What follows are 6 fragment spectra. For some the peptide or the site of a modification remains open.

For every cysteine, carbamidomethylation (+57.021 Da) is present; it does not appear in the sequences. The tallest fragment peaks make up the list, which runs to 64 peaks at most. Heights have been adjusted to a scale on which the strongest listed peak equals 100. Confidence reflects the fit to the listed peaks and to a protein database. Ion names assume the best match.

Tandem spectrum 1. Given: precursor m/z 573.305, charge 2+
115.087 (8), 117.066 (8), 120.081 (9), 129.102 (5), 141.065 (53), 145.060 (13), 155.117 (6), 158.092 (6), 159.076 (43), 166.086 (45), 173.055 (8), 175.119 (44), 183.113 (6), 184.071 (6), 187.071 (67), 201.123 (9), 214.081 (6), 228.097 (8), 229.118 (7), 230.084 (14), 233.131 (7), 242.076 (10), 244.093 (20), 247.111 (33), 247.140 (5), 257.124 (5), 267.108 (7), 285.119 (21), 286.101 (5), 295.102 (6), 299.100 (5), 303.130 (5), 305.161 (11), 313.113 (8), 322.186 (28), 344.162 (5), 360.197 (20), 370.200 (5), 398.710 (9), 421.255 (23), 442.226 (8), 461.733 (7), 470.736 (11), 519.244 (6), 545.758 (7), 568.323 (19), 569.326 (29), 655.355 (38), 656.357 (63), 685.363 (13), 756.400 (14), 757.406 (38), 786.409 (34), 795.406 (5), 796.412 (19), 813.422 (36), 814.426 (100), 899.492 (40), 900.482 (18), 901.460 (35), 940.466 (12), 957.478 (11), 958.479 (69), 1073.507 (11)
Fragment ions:
y1-NH3+	158.09
y1+	175.12
b2-CH4SO+	183.11
b2+	247.11
b3+	360.20
y6+	685.36
b7+	786.41
y8+	899.49
Potential peptides:
* VM[+15.9949]ITLPDNAR - 0.99
Intensity explained: 16%; Bond coverage: 5 of 9; Measured neutral mass: 1144.595 Da; Order not shown by the fragments: V1-M2, L5-D7, N8-A9

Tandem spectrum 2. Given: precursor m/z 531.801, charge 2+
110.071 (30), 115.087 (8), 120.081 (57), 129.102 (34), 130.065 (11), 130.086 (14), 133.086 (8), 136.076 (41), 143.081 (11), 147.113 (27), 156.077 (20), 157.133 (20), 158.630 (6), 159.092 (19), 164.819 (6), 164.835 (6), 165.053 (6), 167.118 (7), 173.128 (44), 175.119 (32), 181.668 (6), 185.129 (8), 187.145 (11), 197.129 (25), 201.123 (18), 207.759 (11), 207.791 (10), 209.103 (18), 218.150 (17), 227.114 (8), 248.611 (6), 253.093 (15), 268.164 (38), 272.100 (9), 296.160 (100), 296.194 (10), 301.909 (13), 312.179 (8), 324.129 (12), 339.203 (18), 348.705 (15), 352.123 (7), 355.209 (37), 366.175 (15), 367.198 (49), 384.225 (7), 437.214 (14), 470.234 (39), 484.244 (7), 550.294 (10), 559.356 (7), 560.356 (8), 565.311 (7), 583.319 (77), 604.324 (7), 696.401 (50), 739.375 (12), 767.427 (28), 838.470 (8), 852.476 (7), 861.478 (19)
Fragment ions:
H immonium	110.07
int AA-CO	115.09
y1-H2O+	129.10
y1-NH3+	130.09
int AA	143.08
y1+	147.11
int LA-CO	157.13
int LA	185.13
a2+	197.13
y2-NH3+	201.12
int HA	209.10
y2+	218.15
int DH	253.09
a3+	268.16
b3+	296.16
int DHA	324.13
a4+	339.20
y6++	348.71
y3+	355.21
int IDH	366.18
b4+	367.20
y7++	384.23
int IDHA	437.21
y4+	470.23
y5-H2O+	565.31
y5+	583.32
y6+	696.40
y7+	767.43
y8+	838.47
Potential peptides:
* [-17.0265]-QLAALIDHAK - 0.99
Intensity explained: 63%; Bond coverage: 8 of 9; Measured neutral mass: 1061.587 Da; Order not shown by the fragments: Q1-L2

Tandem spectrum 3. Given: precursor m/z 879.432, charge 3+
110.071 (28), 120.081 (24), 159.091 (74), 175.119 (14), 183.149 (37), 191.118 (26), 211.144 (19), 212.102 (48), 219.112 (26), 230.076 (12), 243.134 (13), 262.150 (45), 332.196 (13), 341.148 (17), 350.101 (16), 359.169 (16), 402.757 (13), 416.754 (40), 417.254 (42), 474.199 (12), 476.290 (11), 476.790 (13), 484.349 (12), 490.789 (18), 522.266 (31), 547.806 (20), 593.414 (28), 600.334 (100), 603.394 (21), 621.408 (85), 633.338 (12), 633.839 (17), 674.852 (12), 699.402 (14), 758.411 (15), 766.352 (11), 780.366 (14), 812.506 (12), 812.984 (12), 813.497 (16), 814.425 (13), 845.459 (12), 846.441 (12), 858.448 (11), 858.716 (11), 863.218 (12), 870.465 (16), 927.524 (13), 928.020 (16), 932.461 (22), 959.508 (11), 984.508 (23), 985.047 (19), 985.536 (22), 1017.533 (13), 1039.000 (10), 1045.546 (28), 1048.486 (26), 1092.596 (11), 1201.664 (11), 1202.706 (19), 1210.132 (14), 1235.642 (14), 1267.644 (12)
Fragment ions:
F immonium	120.08
a2+	191.12
b2+	219.11
b3+	332.20
y5+	600.33
y6+	699.40
y7+	814.43
y9+	1048.49
Potential peptides:
* AFLEELDNLSQQSISM[+15.9949]DVPDQLK - 0.90
Intensity explained: 18%; Bond coverage: 6 of 22; Measured neutral mass: 2635.274 Da; Order not shown by the fragments: A1-F2, E4-I14, S15-M16, P19-K23

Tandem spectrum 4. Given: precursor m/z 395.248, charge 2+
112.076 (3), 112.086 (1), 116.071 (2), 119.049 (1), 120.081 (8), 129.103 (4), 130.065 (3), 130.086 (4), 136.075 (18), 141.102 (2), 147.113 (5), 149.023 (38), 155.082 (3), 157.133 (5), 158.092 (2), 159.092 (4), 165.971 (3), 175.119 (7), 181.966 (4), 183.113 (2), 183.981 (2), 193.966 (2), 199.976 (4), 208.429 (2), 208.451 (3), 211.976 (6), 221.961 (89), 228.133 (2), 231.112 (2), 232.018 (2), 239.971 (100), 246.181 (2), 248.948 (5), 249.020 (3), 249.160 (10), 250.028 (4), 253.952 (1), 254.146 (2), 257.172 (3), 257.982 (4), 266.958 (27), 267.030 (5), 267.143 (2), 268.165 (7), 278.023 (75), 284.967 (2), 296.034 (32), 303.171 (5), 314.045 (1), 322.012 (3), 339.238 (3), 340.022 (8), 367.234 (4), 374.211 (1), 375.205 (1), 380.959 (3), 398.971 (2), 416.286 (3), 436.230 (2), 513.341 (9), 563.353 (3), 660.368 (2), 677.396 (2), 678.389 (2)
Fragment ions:
y1-H2O+	129.10
y1-NH3+	130.09
Y immonium	136.08
y1+	147.11
y2+	246.18
a2+	249.16
y5++	257.17
b3+	374.21
y4+	416.29
y5+	513.34
Potential peptides:
* YLPGLVK - 0.75
Measured neutral mass: 788.481 Da

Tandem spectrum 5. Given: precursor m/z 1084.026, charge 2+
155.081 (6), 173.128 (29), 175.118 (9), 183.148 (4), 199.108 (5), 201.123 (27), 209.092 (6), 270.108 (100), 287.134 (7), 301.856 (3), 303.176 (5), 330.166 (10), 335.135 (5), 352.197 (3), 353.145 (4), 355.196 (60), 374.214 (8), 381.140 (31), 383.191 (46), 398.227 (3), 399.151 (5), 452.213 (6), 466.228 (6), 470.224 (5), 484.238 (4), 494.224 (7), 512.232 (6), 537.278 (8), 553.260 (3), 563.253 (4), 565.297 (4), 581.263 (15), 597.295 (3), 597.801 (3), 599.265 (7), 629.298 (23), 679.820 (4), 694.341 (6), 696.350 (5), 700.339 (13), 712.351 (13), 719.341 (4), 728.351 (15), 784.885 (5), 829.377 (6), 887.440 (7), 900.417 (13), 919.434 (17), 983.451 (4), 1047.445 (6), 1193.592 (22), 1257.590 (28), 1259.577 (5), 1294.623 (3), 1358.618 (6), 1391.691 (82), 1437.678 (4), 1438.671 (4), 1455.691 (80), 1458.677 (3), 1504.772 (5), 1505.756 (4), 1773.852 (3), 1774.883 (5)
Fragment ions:
int PG	155.08
a2+	173.13
y1+	175.12
int PT	199.11
b2+	201.12
int PGD	270.11
y2+	303.18
b3+	330.17
y3+	374.21
int PGDI	383.19
int EPGD	399.15
b5-H2O+	466.23
b5+	484.24
y4+	537.28
y10-CH4SO++	597.30
y10-CH4SO++ isotope	597.80
b6+	599.27
y10++	629.30
y11++	679.82
b7-H2O+	694.34
y12-CH4SO++	696.35
y5+	700.34
b7+	712.35
y12-H2O++	719.34
y12++	728.35
y13++	784.89
y6+	829.38
y16-CH4SO++	887.44
y7+	900.42
y16++	919.43
y8-CH4SO+	983.45
y8+	1047.45
y10-CH4SO+	1193.59
y10+	1257.59
y12-CH4SO+	1391.69
y12-H2O+	1437.68
y12-NH3+	1438.67
y12+	1455.69
y13-CH4SO+	1504.77
Potential peptides:
* SIEPGDIPTPLM[+15.9949]AEYYAQR - 0.99
Intensity explained: 76%; Bond coverage: 15 of 18; Measured neutral mass: 2166.037 Da; Order not shown by the fragments: S1-I2, P4-G5, P10-L11

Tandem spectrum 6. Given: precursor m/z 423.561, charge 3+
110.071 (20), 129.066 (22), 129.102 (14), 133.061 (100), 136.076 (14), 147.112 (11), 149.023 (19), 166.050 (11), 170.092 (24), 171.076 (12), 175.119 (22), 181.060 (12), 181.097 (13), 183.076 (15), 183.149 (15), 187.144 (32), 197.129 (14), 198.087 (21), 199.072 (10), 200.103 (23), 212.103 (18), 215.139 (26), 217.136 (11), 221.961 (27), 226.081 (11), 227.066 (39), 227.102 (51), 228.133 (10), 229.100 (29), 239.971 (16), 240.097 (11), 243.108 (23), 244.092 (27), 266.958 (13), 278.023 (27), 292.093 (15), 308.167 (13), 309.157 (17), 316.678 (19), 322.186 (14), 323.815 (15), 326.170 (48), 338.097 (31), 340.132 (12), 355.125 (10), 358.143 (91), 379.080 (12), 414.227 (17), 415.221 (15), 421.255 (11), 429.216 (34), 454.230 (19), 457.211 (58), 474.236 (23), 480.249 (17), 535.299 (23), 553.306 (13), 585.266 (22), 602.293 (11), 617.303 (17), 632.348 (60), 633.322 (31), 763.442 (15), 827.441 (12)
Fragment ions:
H immonium	110.07
y1-H2O+	129.10
y1+	147.11
b2-NH3+	183.08
b2+	200.10
y5++	309.16
y7++	414.23
y4+	480.25
y5-CH4SO+	553.31
y5+	617.30
y7-CH4SO+	763.44
y7+	827.44
Potential peptides:
* AQIEPLHSM[+15.9949]VK - 0.90
Intensity explained: 13%; Bond coverage: 5 of 10; Measured neutral mass: 1267.661 Da; Order not shown by the fragments: A1-Q2, I3-E4, P5-L6, S8-V10

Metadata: Proteolysis was carried out with trypsin. Fragmentation was carried out by HCD, with Q Exactive as the instrument.